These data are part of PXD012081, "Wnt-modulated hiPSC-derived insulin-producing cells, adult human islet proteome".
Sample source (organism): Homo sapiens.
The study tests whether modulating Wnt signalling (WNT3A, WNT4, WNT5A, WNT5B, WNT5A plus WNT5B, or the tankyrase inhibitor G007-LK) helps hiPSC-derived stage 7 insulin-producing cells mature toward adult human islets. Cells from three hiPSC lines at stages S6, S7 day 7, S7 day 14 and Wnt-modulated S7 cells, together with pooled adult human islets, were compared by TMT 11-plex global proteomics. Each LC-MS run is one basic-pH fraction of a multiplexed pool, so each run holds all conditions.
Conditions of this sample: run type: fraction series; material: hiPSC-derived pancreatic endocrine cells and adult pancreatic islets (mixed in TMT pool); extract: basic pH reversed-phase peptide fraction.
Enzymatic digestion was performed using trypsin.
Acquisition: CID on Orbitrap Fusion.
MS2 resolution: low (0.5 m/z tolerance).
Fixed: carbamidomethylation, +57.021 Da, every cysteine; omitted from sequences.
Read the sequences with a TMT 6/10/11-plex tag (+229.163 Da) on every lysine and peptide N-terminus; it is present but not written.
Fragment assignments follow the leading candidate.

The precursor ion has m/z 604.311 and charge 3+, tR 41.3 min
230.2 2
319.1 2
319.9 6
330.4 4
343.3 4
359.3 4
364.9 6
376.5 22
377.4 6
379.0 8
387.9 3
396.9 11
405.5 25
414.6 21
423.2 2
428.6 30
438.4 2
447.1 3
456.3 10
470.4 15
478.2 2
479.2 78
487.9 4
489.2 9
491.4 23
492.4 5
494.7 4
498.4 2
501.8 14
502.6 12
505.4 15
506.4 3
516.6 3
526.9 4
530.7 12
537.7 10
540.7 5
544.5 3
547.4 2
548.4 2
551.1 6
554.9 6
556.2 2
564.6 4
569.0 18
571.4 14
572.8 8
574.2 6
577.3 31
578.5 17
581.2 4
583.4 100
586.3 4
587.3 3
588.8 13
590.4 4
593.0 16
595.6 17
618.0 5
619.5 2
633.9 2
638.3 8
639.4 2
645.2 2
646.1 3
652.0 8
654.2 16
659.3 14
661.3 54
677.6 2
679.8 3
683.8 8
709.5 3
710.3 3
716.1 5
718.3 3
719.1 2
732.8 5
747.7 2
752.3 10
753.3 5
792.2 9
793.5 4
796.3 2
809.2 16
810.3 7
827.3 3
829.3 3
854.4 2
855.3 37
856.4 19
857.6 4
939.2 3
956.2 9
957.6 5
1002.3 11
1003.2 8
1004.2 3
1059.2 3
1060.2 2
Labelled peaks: y2+ +DK (491.4), y3+ +M[Oxidation] (638.3), y4+ +N (752.3), y5+ +G (809.2), y5++ (405.5), y6++ +F (479.2), y10++ (654.2), b2+ +M[Oxidation]Q (505.4), b4+ +PG (659.3), b6+ +PV (855.3), b6++ (428.6), b7++ +F (501.8), b8++ +G (530.7), b10++ +NM[Oxidation] (661.3), y1+ or y4++ (376.5), y2+ iso1 (492.4), b2+ iso1 (506.4), y3+ iso1 (639.4), y4+ iso1 (753.3), y5+ iso1 (810.3), b6+ iso1 (856.4)
Top hit: M[Oxidation]QPGPVFGNM[Oxidation]DK
How sure: 0.99
Elemental formula: C73[13C]8H129N17[15N]2O23S2 | Share of listed intensity explained: 42% | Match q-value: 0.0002 | Organism: Homo sapiens | Neutral mass: 1809.911 Da | Order taken from the database: M1-Q2, P3-G4, P5-V6, D11-K12